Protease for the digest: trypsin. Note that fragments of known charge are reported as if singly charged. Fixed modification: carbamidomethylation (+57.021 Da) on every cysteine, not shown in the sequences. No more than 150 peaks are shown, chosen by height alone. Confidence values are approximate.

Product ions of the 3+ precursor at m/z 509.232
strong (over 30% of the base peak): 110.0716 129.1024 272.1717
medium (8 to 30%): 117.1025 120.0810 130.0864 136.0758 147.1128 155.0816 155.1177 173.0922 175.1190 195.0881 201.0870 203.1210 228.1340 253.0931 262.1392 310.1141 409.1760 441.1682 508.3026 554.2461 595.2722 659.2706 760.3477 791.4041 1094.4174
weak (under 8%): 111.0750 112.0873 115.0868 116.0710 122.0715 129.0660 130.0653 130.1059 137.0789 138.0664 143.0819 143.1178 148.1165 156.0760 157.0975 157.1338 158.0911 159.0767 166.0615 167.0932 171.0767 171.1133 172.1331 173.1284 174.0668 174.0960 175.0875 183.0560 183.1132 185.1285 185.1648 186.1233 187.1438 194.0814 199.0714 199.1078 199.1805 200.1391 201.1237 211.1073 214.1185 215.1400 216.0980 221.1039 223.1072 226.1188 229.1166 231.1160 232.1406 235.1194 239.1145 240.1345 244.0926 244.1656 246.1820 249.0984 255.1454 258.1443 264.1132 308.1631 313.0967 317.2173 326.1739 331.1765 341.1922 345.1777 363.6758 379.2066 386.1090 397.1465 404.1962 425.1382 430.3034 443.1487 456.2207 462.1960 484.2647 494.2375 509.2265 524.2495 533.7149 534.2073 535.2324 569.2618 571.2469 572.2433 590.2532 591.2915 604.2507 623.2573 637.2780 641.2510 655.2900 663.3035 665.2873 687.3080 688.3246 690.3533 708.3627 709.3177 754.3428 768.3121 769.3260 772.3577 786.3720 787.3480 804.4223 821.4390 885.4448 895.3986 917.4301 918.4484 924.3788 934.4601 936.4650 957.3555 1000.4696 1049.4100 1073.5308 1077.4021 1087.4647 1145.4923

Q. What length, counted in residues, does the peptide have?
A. Peptide length = 13 residues.

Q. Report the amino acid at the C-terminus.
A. K (lysine).

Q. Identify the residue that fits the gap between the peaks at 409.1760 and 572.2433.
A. The step is 163.0673; tyrosine (Y) has residue mass 163.0633 and matches it.

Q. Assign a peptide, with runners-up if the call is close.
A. AESTHDLLSYM[Oxidation]DK [99%]

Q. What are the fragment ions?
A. H immonium (110.0716); y1-H2O (129.1024); a2 (173.0922); y1 (147.1128); Y immonium (136.0758); y1-NH3 (130.0864); y5 (659.2706); y5-CH4SO (595.2722); b2 (201.0870); y2 (262.1392); y3 (409.1760); b6 (641.2510); H immonium isotope (111.0750); y3-CH4SO (345.1777); y9-CH4SO (1073.5308); y4 (572.2433); y8-CH4SO (936.4650); b7 (754.3428); y8 (1000.4696); y9++ (569.2618); y7-CH4SO (821.4390); y6 (772.3577); y7 (885.4448); Y immonium isotope (137.0789); y1-H2O isotope (130.1059); y1 isotope (148.1165); a2 isotope (174.0960); y11++ (663.3035)